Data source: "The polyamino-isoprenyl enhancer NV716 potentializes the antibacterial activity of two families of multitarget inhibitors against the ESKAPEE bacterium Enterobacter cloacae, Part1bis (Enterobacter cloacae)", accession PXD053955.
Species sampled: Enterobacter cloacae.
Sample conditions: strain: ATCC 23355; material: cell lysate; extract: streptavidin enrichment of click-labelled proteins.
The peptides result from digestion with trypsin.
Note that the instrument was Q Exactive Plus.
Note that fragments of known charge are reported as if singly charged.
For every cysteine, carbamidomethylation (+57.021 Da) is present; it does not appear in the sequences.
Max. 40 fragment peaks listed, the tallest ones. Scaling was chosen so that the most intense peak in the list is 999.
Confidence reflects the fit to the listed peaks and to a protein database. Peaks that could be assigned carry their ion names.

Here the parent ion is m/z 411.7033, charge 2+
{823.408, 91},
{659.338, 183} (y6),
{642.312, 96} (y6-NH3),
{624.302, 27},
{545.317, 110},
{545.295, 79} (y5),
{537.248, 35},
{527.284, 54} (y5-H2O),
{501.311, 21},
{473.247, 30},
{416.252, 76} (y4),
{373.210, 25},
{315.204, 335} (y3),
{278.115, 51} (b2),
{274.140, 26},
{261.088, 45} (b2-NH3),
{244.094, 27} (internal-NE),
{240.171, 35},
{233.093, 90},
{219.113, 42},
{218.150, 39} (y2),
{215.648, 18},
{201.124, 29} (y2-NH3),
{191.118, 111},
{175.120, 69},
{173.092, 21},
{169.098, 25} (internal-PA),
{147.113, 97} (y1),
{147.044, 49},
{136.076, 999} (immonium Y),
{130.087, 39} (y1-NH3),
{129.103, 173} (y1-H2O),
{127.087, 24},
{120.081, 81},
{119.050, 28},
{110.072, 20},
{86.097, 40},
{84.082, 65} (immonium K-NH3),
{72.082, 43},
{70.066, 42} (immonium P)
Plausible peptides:
- YNETPAK (0.99)
Mods: none | Molecular formula: C36H55N9O13 | Matched intensity: 70% | Cleavages seen: 6 of 6 | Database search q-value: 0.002 | Observed mass: 821.392 Da